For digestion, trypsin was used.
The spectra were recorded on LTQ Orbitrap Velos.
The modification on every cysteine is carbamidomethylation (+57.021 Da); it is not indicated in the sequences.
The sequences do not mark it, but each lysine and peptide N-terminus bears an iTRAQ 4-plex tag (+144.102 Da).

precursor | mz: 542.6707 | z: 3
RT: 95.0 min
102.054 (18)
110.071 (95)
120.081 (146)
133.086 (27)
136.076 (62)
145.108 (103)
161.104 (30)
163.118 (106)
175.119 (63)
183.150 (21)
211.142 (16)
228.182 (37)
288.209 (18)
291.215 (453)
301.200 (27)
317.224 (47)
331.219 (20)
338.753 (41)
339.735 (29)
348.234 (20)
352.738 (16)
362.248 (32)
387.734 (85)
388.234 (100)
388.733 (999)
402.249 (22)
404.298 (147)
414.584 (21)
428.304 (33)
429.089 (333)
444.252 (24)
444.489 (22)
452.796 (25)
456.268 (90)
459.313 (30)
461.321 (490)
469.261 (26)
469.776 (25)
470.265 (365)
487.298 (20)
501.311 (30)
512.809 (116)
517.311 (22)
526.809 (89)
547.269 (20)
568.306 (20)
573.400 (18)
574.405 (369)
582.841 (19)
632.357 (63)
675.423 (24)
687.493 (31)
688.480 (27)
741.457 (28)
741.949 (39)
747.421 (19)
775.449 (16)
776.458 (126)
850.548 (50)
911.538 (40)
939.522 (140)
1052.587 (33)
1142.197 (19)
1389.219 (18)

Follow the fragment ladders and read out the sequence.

Precursor m/z 542.6707 at 3+ works out to 1624.990 Da neutral mass.

The y series goes from the C-terminus, and its starting value is water plus a proton (19.018):
y1 291.215: +272.197 = K(+144.10)
y2 404.298: +113.083 = L/I
y3 461.321: +57.023 = G
y4 574.405: +113.084 = L/I
y5 687.493: +113.088 = L/I
y6 850.548: +163.055 = Y
The gap from the last y ion to the whole peptide (MH+) is 775.45, which corresponds to residues not identified by this step

b ions, from the N-terminus, starting at a proton (1.007):
b(n) 776.458: +775.451 = residues not identified by this step
b(n) 939.522: +163.064 = Y

Sequence with mass gaps: (775.451 Da)YLLGLK. L = Leu or Ile.

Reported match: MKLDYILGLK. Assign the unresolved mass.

775.451 Da is (+144.10)-MK(+144.10)LD, whose residues add up to 775.451.
Whole peptide: calculated 1624.995 Da, measured 1624.990.

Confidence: 0.99
Fragment annotation: {"b4(2+)": 388.73, "y3": 461.32, "y1": 291.22, "y4": 574.41, "b5(2+)": 470.27, "y2": 404.30, "b5": 939.52, "b4": 776.46, "whole tag": 145.11, "b6(2+)": 526.81, "Y immonium": 136.08, "y6": 850.55, "y5": 687.49, "b3(2+)": 331.22}